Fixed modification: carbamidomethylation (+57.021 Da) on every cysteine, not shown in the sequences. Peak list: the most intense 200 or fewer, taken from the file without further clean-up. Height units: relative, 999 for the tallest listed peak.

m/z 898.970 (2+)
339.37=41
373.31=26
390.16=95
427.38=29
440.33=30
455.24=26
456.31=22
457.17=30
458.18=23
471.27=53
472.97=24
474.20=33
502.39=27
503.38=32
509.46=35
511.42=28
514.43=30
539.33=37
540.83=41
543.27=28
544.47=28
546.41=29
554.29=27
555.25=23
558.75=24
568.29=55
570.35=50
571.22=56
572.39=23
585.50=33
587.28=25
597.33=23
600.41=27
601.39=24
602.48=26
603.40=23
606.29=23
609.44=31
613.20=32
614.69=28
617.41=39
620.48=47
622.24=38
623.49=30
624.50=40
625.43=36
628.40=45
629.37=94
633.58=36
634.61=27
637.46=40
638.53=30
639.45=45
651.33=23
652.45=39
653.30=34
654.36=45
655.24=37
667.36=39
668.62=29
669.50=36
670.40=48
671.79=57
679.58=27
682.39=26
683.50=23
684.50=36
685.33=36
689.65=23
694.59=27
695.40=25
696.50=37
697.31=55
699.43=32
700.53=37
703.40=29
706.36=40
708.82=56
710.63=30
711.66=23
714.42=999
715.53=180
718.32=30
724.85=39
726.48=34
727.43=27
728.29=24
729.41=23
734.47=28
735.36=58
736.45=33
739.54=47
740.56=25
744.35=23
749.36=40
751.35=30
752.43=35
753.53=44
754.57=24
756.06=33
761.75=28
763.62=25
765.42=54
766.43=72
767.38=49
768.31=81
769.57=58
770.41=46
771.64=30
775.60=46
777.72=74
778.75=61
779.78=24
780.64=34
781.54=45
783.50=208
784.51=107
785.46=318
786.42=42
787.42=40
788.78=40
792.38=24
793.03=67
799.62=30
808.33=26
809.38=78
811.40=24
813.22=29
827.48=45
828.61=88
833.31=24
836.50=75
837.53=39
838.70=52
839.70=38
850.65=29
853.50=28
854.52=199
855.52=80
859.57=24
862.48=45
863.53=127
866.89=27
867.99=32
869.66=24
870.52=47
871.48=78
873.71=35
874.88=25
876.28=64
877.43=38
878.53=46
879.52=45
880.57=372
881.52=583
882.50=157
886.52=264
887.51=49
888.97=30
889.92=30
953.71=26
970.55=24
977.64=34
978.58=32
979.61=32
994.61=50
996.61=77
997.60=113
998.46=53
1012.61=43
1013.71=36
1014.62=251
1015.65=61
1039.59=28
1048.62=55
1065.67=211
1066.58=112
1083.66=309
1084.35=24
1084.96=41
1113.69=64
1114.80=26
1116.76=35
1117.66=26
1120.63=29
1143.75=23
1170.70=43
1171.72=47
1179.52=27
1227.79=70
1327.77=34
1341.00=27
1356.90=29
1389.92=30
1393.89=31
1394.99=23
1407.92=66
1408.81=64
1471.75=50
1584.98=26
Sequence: IVLDENVQTAPNINEK 99%
PTMs: none
Calculated mass: 1795.9316 Da
Explained intensity: 32%
Protein match: Protein translocase subunit SecD (secD, Q1D3B6)
Protein positions: 353-368
Termini: one end was not made by the enzyme
Fragment ions: 390.16 [y3], 503.38 [y4], 570.35 [b5], 617.41 [y5], 667.36 [b6-NH3], 684.50 [b6], 714.42 [y6], 715.53 [y6 iso1], 765.42 [b7-H2O], 766.43 [b7-NH3], 783.50 [b7], 784.51 [b7 iso1], 785.46 [y7], 786.42 [y7 iso1], 886.52 [y8], 887.51 [y8 iso1], 994.61 [b9-H2O], 997.60 [y9-NH3], 998.46 [y9-NH3 iso1], 1012.61 [b9], 1014.62 [y9], 1015.65 [y9 iso1], 1065.67 [b10-H2O], 1083.66 [b10], 1471.75 [y13]

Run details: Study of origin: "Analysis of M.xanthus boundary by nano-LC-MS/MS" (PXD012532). Sample organism: Myxococcus xanthus DK 1622. Conditions of this sample: strain: DK1622; material: colony cells from interaction zone; medium: CTT agar (1.5%); pairing: wild type with wild type (non-boundary); genotype: wild type. Proteolysis: trypsin. The spectra come from LTQ Orbitrap Velos, and fragmentation was by CID. The fragment scans are low resolution (about ±0.5 m/z).